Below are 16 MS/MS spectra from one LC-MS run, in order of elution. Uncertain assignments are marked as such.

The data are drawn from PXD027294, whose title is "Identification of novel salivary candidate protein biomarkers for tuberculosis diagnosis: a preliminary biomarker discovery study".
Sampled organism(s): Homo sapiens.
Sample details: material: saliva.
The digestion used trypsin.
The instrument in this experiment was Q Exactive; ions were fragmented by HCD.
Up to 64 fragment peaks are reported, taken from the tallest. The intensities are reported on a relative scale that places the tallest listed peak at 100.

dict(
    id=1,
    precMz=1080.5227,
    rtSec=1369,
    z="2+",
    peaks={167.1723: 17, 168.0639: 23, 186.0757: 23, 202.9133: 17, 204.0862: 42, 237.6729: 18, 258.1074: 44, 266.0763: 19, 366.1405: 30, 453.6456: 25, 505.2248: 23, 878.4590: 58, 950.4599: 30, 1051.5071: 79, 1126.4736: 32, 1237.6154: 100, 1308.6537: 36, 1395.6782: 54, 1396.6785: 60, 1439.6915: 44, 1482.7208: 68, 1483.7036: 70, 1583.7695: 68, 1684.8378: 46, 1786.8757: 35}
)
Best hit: STSVTTTSSASVTTTSNASGR(cit)R [85%]
Peak assignments: 258.1074 [b3-H2O] | 950.4599 [y9] | 1051.5071 [y10] | 1237.6154 [y12] | 1308.6537 [y13] | 1395.6782 [y14] | 1396.6785 [y14 iso1] | 1482.7208 [y15] | 1583.7695 [y16] | 1684.8378 [y17]

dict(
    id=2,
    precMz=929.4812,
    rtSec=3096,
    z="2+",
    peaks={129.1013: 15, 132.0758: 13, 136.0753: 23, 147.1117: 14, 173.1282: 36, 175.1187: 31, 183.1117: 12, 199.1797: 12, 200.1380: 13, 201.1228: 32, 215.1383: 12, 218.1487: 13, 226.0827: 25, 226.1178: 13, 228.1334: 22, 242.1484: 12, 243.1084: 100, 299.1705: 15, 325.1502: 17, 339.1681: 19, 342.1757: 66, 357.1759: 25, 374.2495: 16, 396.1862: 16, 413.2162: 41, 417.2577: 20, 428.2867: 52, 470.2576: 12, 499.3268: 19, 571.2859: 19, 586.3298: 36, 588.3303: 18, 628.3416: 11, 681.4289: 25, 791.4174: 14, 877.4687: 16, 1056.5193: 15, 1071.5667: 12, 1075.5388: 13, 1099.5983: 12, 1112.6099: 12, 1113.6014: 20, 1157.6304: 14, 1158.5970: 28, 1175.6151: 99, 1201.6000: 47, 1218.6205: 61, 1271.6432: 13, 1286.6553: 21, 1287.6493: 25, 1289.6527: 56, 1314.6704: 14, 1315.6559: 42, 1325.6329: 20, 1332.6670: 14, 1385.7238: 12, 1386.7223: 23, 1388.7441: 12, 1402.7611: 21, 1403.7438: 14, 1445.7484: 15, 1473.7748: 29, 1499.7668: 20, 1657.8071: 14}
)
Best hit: NQVALNPQNTVFDAK(carb)R [40%]
Peak assignments: 175.1187 [y1] | 226.0827 [b2-NH3] | 243.1084 [b2] | 299.1705 [int. QVA] | 325.1502 [b3-NH3] | 342.1757 [b3] | 396.1862 [b4-NH3] | 413.2162 [b4] | 417.2577 [y3] | 1201.6000 [y10-NH3] | 1218.6205 [y10] | 1332.6670 [y11] | 1445.7484 [y12] | 1499.7668 [y13-NH3]

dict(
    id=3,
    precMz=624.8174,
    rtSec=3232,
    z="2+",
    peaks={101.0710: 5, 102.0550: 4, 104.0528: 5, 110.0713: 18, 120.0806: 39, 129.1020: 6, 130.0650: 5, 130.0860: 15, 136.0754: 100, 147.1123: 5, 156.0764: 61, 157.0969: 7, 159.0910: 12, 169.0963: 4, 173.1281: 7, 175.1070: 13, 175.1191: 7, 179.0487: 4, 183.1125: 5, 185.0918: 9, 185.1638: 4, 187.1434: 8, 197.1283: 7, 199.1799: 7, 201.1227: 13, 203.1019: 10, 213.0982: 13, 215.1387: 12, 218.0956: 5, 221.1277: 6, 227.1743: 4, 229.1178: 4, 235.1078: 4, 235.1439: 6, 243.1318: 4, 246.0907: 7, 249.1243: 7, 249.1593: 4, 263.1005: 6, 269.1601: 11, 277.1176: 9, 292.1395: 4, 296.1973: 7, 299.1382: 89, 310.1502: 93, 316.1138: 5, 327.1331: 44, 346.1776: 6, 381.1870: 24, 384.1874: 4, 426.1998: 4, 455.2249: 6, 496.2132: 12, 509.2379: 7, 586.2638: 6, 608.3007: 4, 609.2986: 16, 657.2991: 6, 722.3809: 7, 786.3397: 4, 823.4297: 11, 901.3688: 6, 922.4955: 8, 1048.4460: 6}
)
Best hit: YYVTIIDAPGH [99%]
Peak assignments: 110.0713 [imm. H] | 136.0754 [imm. Y] | 156.0764 [y1] | 169.0963 [int. AP] | 173.1281 [int. VT-CO] | 183.1125 [int. VT-H2O] | 187.1434 [int. TI-CO] | 197.1283 [int. TI-H2O] | 199.1799 [int. II-CO] | 201.1227 [int. VT] | 213.0982 [y2] | 215.1387 [int. TI] | 227.1743 [int. II] | 229.1178 [int. ID] | 292.1395 [y3-H2O] | 299.1382 [a2] | 310.1502 [y3] | 327.1331 [b2] | 381.1870 [y4] | 426.1998 [b3] | 496.2132 [y5] | 509.2379 [b4-H2O] | 609.2986 [y6] | 722.3809 [y7] | 823.4297 [y8] | 922.4955 [y9]

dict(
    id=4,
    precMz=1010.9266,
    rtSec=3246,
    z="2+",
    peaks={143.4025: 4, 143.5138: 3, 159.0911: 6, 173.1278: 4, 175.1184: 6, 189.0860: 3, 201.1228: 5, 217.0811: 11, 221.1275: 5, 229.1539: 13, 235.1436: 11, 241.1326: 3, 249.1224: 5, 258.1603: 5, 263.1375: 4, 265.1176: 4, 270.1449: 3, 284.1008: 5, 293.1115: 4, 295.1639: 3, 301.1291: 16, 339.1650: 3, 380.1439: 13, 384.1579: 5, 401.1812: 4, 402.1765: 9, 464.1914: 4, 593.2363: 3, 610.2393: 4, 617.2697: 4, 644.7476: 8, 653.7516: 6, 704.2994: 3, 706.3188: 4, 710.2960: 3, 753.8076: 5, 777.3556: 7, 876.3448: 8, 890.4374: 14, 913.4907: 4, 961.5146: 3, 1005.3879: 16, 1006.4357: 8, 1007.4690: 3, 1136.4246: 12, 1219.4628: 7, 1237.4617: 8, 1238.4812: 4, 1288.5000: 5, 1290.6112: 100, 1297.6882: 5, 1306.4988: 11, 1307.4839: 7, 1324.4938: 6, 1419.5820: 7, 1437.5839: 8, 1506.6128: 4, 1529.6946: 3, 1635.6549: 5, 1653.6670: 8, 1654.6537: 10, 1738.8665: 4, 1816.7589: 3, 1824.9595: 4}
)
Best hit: YHTSQSGDEMTSLSEYVS [99%]
Peak assignments: 301.1291 [b2] | 380.1439 [int. SEY] | 402.1765 [b3] | 610.2393 [b11-H2O++] | 617.2697 [b5] | 653.7516 [b12-H2O++] | 704.2994 [b6] | 710.2960 [b13-H2O++] | 753.8076 [b14-H2O++] | 876.3448 [b8] | 1005.3879 [b9] | 1136.4246 [b10] | 1219.4628 [b11-H2O] | 1237.4617 [b11] | 1306.4988 [b12-H2O] | 1307.4839 [b12-NH3] | 1324.4938 [b12] | 1419.5820 [b13-H2O] | 1437.5839 [b13] | 1506.6128 [b14-H2O] | 1635.6549 [b15-H2O] | 1653.6670 [b15] | 1816.7589 [b16]

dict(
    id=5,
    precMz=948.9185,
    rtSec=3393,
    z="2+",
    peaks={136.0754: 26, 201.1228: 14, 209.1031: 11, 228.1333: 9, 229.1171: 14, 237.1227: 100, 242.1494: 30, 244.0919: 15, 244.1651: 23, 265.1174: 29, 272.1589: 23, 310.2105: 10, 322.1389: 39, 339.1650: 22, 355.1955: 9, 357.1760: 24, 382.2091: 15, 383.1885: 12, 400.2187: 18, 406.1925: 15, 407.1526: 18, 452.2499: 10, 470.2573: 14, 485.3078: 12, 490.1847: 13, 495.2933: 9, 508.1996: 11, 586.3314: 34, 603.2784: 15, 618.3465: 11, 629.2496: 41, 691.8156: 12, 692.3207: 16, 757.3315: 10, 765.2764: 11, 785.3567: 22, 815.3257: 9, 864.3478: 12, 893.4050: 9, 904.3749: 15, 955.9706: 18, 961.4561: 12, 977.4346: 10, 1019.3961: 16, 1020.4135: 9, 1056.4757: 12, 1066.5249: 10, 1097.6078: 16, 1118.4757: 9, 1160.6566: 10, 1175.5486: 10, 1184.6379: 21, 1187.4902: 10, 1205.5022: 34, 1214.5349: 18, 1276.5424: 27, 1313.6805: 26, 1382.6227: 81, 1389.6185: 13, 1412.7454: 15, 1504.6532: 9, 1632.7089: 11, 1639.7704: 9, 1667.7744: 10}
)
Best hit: TYGADLASVDFQHASEDA [99%]
Peak assignments: 136.0754 [imm. Y] | 237.1227 [a2] | 244.0919 [int. GAD] | 265.1174 [b2] | 272.1589 [int. LAS] | 322.1389 [b3] | 357.1760 [int. GADL] | 407.1526 [int. YGAD] | 490.1847 [b5-H2O] | 508.1996 [b5] | 603.2784 [b6-H2O] | 629.2496 [y6] | 692.3207 [b7] | 904.3749 [y8] | 1019.3961 [y9] | 1118.4757 [y10] | 1187.4902 [y11-H2O] | 1205.5022 [y11] | 1276.5424 [y12] | 1389.6185 [y13] | 1504.6532 [y14] | 1632.7089 [y16]

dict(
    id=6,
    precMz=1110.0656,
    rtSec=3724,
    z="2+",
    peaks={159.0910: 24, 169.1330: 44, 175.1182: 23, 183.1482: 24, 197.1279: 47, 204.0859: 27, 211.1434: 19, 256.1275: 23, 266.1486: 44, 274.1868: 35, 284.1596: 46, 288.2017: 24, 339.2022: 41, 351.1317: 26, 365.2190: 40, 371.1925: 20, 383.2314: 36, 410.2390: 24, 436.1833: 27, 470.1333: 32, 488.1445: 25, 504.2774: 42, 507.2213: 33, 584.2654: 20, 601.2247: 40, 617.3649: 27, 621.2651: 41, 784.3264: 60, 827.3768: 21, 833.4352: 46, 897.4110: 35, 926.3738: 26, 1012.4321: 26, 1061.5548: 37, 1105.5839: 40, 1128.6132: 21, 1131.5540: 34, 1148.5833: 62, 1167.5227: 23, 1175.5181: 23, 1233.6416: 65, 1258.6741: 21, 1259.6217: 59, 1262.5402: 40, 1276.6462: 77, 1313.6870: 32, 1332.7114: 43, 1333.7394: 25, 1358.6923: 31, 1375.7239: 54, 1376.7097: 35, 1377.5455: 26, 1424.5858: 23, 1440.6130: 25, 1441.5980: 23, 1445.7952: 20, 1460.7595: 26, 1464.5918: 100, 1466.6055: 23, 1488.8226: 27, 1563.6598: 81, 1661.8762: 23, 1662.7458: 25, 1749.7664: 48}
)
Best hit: EVATNSELVQSGK(carb)SEISELR [90%]
Peak assignments: 175.1182 [y1] | 288.2017 [y2] | 504.2774 [y4] | 584.2654 [b6-H2O] | 617.3649 [y5] | 827.3768 [b8-NH3] | 833.4352 [y7] | 1061.5548 [y9] | 1131.5540 [y10-NH3] | 1148.5833 [y10] | 1259.6217 [y11-NH3] | 1276.6462 [y11] | 1358.6923 [y12-NH3] | 1375.7239 [y12] | 1488.8226 [y13]

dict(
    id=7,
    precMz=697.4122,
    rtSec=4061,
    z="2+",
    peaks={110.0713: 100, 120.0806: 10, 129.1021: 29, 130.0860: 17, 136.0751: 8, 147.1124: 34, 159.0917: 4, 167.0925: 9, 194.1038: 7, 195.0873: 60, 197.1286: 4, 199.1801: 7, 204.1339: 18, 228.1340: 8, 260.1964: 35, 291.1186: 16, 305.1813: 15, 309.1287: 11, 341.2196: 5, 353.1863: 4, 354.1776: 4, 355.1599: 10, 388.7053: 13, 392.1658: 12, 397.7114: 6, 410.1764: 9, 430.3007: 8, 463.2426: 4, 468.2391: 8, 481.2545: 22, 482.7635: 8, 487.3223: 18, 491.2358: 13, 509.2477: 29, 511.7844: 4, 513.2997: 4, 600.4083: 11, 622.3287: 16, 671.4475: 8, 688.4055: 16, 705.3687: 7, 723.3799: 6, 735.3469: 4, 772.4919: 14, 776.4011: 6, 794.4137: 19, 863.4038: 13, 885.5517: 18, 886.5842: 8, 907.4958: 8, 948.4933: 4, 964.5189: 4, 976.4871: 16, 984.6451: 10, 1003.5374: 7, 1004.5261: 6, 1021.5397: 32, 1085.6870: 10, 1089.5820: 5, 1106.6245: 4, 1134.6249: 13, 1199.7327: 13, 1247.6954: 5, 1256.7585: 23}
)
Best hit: unknown

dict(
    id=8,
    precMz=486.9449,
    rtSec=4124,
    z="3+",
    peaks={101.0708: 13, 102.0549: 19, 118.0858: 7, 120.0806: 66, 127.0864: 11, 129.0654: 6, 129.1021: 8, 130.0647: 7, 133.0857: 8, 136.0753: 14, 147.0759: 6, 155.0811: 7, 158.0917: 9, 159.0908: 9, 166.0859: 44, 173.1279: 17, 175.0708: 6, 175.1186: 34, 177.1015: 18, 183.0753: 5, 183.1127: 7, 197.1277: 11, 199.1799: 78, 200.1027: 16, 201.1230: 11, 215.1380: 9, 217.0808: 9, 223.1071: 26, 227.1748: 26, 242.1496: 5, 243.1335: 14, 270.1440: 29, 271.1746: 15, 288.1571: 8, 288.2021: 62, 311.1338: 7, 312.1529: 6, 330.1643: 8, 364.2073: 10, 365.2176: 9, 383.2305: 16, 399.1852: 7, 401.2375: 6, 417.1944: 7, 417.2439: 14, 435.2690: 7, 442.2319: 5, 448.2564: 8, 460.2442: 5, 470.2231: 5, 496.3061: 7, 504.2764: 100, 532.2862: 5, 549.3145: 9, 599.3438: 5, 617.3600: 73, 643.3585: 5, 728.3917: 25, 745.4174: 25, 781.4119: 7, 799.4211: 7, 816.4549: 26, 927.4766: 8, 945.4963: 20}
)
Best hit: LISSIEAQLSELR [99%]
Peak assignments: 101.0708 [imm. Q] | 102.0549 [imm. E] | 147.0759 [int. SS-CO] | 158.0917 [y1-NH3] | 173.1279 [int. IS-CO] | 175.0708 [int. SS] | 175.1186 [y1] | 183.1127 [int. IS-H2O] | 199.1799 [a2] | 200.1027 [int. AQ] | 201.1230 [int. IS] | 215.1380 [int. IE-CO] | 217.0808 [int. SE] | 227.1748 [b2] | 242.1496 [int. QL] | 243.1335 [int. IE] | 270.1440 [int. ISS-H2O] | 271.1746 [y2-NH3] | 288.1571 [int. ISS] | 288.2021 [y2] | 312.1529 [int. SIE-H2O] | 330.1643 [int. SIE] | 364.2073 [y6-H2O++] | 383.2305 [b4-H2O] | 401.2375 [b4] | 417.1944 [int. SSIE] | 417.2439 [y3] | 496.3061 [b5-H2O] | 504.2764 [y4] | 599.3438 [y5-H2O] | 617.3600 [y5] | 643.3585 [b6] | 728.3917 [y6-NH3] | 745.4174 [y6] | 799.4211 [y7-NH3] | 816.4549 [y7] | 945.4963 [y8]

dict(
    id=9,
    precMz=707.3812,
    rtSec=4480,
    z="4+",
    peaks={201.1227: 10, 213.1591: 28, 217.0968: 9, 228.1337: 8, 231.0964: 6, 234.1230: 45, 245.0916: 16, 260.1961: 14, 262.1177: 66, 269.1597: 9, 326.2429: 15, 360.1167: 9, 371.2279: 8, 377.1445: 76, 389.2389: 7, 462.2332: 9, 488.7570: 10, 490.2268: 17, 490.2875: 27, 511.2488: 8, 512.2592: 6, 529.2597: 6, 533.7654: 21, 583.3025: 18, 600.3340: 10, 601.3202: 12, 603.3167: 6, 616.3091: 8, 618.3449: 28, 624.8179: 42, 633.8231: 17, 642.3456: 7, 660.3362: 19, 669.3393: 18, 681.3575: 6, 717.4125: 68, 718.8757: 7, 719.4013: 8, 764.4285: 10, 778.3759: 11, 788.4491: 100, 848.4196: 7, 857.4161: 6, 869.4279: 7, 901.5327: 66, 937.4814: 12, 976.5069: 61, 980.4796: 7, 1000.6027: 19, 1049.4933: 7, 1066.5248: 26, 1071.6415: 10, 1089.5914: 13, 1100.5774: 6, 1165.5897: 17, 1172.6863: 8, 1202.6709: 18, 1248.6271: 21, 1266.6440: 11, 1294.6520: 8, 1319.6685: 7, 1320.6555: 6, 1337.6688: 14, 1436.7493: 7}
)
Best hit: NFDIPK(carb)SVRPNDEVTAVLAVQTELK [90%]
Peak assignments: 201.1227 [int. VT] | 213.1591 [int. VL] | 228.1337 [int. VQ] | 231.0964 [int. TE] | 234.1230 [a2] | 245.0916 [b2-NH3] | 260.1961 [y2] | 262.1177 [b2] | 269.1597 [int. PK(carb)] | 360.1167 [b3-NH3] | 371.2279 [y3-H2O] | 377.1445 [b3] | 389.2389 [y3] | 462.2332 [a4] | 490.2268 [b4] | 490.2875 [y4] | 600.3340 [y5-H2O] | 601.3202 [y5-NH3] | 618.3449 [y5] | 717.4125 [y6] | 778.3759 [b13++] | 788.4491 [y7] | 869.4279 [b15-H2O++] | 901.5327 [y8] | 1000.6027 [y9] | 1071.6415 [y10] | 1100.5774 [b9] | 1172.6863 [y11] | 1294.6520 [b11-NH3]

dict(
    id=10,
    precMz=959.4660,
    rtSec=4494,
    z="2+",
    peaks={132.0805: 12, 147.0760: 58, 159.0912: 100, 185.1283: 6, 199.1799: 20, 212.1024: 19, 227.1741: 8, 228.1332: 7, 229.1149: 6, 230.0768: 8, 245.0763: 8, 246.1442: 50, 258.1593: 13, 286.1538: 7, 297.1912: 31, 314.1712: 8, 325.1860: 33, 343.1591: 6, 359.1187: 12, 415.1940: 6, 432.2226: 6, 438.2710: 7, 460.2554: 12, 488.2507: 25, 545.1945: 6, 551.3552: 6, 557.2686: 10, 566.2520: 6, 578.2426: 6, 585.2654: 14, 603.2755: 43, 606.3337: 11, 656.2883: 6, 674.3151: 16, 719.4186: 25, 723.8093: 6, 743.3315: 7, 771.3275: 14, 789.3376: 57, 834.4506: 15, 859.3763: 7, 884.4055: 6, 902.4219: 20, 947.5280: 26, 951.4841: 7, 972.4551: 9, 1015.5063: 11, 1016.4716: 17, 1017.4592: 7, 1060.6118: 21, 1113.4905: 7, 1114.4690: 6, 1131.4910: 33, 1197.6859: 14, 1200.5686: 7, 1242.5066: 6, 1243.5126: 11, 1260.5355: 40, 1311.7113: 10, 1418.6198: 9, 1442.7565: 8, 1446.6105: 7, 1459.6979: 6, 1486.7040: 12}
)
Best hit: IIPGGIYDADLNDEWVQ [90%]
Peak assignments: 147.0760 [y1] | 159.0912 [imm. W] | 199.1799 [a2] | 212.1024 [int. PGG] | 227.1741 [b2] | 228.1332 [y2-H2O] | 229.1149 [y2-NH3] | 246.1442 [y2] | 325.1860 [int. IPGG] | 343.1591 [int. DLN] | 359.1187 [int. NDE] | 415.1940 [y3-NH3] | 432.2226 [y3] | 438.2710 [b5] | 488.2507 [int. PGGIY] | 545.1945 [int. NDEW] | 551.3552 [b6] | 603.2755 [int. PGGIYD] | 1015.5063 [b10] | 1486.7040 [b14]

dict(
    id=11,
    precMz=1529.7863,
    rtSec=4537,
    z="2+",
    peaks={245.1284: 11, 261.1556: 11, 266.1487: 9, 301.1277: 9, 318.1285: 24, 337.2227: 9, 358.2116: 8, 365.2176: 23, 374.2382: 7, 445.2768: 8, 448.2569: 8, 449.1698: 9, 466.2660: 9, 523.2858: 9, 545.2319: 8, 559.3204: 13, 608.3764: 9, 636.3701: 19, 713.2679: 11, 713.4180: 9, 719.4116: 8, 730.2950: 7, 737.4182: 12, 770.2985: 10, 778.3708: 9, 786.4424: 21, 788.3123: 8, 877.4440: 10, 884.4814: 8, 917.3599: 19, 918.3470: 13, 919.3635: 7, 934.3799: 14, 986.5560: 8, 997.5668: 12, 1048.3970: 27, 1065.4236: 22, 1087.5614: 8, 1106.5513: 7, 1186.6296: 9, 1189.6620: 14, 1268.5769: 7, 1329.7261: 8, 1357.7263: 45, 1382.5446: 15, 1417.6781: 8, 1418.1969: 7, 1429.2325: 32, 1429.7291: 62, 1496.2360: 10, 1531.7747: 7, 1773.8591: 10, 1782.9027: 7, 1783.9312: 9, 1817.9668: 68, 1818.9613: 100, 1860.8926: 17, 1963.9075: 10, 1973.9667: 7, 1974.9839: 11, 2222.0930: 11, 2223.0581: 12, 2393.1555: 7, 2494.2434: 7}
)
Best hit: TVPPAVTGITFLSGGQSEEEASINLNAINK via the M+1 peak [65%]
Peak assignments: 261.1556 [y2] | 374.2382 [y3] | 445.2768 [y4] | 448.2569 [b5-H2O] | 466.2660 [b5] | 559.3204 [y5] | 786.4424 [y7] | 986.5560 [y9] | 1429.2325 [y28++] | 1429.7291 [y28++ iso1] | 1773.8591 [y17] | 1860.8926 [y18] | 1973.9667 [y19] | 1974.9839 [y19 iso1] | 2222.0930 [y21]

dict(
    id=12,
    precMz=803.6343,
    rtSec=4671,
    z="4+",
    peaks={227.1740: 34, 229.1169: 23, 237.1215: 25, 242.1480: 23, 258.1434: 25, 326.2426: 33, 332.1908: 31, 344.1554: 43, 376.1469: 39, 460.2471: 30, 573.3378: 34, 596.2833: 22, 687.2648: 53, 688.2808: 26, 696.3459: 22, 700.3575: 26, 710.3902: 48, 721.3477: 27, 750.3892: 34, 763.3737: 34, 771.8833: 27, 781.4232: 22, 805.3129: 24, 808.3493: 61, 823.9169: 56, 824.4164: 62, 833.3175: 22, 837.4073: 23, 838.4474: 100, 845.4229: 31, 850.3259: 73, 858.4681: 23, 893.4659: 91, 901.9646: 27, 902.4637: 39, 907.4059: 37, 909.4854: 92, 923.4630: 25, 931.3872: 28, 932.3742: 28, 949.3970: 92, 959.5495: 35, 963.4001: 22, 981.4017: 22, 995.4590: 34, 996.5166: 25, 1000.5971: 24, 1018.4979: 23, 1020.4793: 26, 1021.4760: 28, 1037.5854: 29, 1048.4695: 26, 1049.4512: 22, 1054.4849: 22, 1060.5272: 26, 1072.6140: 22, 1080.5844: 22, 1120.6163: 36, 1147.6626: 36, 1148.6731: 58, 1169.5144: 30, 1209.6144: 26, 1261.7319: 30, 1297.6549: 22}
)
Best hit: WGDAGAEYVVES(fo)TGVFTTM(ox)EKAGAHLQGGAK [15%]; WGDAGAEYVVEST(fo)GVFTTM(ox)EKAGAHLQGGAK [10%]; WGDAGAEYVVESTGVFTT(fo)M(ox)EKAGAHLQGGAK [10%]; WGDAGAEYVVESTGVFT(fo)TM(ox)EKAGAHLQGGAK [10%]
Peak assignments, taking the likeliest candidate: 258.1434 [y3-NH3] | 332.1908 [y4] | 460.2471 [y5] | 573.3378 [y6] | 687.2648 [b7] | 710.3902 [y7] | 781.4232 [y8] | 838.4474 [y9] | 850.3259 [b8] | 909.4854 [y10] | 931.3872 [b9-H2O] | 949.3970 [b9] | 1037.5854 [y11] | 1048.4695 [b10]

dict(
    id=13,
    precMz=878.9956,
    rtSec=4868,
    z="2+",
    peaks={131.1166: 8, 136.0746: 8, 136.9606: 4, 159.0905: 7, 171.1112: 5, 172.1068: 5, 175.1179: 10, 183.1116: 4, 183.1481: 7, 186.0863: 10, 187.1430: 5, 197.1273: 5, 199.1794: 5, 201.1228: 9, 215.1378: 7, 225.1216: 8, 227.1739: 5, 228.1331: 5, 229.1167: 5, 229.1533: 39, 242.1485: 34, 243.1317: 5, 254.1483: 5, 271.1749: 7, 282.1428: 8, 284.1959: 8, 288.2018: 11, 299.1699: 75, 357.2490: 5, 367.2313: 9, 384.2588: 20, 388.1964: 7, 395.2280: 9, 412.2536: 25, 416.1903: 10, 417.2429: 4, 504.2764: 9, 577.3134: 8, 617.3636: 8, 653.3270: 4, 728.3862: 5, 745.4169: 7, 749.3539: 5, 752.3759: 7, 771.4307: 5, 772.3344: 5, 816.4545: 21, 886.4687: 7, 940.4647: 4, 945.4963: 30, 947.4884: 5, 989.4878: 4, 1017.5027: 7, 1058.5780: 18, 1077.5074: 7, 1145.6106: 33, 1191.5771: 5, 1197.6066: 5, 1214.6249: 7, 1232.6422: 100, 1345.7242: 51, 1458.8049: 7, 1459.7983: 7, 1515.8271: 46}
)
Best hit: IQGLISSIEAQLSELR [99%]
Peak assignments: 171.1112 [int. GL] | 175.1179 [y1] | 183.1116 [int. IS-H2O] | 186.0863 [int. QG] | 199.1794 [int. LI-CO] | 201.1228 [int. IS] | 215.1378 [int. IE-CO] | 225.1216 [b2-NH3] | 227.1739 [int. LI] | 242.1485 [b2] | 243.1317 [int. IE] | 271.1749 [a3] | 282.1428 [b3-NH3] | 284.1959 [int. GLI] | 288.2018 [y2] | 299.1699 [b3] | 384.2588 [a4] | 395.2280 [b4-NH3] | 412.2536 [b4] | 417.2429 [y3] | 504.2764 [y4] | 617.3636 [y5] | 728.3862 [y6-NH3] | 745.4169 [y6] | 816.4545 [y7] | 945.4963 [y8] | 1058.5780 [y9] | 1145.6106 [y10] | 1214.6249 [y11-H2O] | 1232.6422 [y11] | 1345.7242 [y12] | 1458.8049 [y13] | 1459.7983 [y13 iso1] | 1515.8271 [y14]

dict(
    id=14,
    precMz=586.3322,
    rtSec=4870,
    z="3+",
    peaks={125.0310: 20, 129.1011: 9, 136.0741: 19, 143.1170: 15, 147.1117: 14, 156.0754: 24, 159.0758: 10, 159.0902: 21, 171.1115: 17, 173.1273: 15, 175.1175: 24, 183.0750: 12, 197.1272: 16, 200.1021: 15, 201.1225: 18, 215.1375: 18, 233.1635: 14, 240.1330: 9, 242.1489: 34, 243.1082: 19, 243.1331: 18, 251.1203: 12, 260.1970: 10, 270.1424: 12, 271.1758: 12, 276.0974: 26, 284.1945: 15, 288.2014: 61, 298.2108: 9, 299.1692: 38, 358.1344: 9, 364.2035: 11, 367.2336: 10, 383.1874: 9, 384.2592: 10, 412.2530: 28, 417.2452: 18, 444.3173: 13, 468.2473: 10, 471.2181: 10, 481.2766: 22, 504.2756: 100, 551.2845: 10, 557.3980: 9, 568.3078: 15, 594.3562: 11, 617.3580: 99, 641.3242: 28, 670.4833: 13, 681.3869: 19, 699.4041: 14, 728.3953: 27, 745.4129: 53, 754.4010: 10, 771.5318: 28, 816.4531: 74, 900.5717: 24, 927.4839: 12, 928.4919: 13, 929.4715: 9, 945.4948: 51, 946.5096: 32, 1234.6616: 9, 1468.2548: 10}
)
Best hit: IQGLISSIEAQLSELR [99%]
Peak assignments: 143.1170 [int. GL-CO] | 171.1115 [int. GL] | 173.1273 [int. IS-CO] | 175.1175 [y1] | 200.1021 [int. AQ] | 201.1225 [int. IS] | 215.1375 [int. IE-CO] | 242.1489 [b2] | 243.1331 [int. IE] | 271.1758 [a3] | 284.1945 [int. GLI] | 288.2014 [y2] | 299.1692 [b3] | 364.2035 [y6-H2O++] | 384.2592 [a4] | 412.2530 [b4] | 417.2452 [y3] | 504.2756 [y4] | 594.3562 [b6-H2O] | 617.3580 [y5] | 681.3869 [b7-H2O] | 699.4041 [b7] | 728.3953 [y6-NH3] | 745.4129 [y6] | 816.4531 [y7] | 927.4839 [y8-H2O] | 928.4919 [y8-H2O iso1] | 945.4948 [y8]

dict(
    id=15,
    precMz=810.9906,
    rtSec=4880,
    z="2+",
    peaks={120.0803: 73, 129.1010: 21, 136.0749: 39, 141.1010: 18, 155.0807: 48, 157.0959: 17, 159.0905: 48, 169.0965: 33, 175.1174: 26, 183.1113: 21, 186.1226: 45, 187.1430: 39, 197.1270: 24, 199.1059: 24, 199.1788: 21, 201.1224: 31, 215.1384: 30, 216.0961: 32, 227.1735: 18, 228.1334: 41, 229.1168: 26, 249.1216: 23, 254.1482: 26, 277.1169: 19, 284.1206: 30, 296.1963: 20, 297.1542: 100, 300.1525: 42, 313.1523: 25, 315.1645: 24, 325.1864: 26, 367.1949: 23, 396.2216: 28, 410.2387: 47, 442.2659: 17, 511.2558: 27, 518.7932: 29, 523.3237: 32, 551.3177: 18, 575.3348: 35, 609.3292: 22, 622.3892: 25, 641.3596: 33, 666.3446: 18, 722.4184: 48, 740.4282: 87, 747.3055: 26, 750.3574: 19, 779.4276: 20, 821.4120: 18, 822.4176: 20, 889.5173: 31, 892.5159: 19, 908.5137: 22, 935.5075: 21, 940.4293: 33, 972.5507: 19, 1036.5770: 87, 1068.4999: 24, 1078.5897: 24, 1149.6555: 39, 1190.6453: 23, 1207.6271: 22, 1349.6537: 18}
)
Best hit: LTVGAAQVPAQLLVGAL [90%]
Peak assignments: 187.1430 [a2] | 197.1270 [b2-H2O] | 215.1384 [b2] | 228.1334 [int. VGA] | 296.1963 [b3-H2O] | 297.1542 [int. PAQ] | 325.1864 [int. QVP] | 396.2216 [int. AQVP] | 410.2387 [int. PAQL] | 442.2659 [b5] | 523.3237 [int. PAQLL] | 622.3892 [int. PAQLLV] | 641.3596 [b7] | 722.4184 [b8-H2O] | 740.4282 [b8] | 908.5137 [b10] | 1036.5770 [b11] | 1149.6555 [b12]

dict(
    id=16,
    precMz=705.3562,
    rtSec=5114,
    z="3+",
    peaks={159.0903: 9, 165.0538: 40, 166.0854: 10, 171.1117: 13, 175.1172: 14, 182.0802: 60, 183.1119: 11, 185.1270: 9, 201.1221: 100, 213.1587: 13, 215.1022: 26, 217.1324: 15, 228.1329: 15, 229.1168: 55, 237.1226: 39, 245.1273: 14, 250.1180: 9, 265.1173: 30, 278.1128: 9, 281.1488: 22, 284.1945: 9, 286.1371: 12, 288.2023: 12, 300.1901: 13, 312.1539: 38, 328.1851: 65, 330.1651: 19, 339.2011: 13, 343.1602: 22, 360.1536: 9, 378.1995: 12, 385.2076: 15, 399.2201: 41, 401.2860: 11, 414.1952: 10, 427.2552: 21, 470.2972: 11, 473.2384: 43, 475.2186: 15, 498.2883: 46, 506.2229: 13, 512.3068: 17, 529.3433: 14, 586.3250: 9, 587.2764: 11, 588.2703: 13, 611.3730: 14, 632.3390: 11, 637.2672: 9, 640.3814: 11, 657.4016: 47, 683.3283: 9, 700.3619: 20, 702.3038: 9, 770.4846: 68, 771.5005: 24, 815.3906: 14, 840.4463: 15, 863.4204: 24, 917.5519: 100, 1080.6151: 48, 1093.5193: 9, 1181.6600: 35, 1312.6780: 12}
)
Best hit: VDIVAINDPFIDLNYMVY [99%]
Peak assignments: 182.0802 [y1] | 215.1022 [b2] | 281.1488 [y2] | 300.1901 [a3] | 328.1851 [b3] | 427.2552 [b4] | 470.2972 [a5] | 498.2883 [b5] | 611.3730 [b6] | 840.4463 [b8] | 1312.6780 [b12]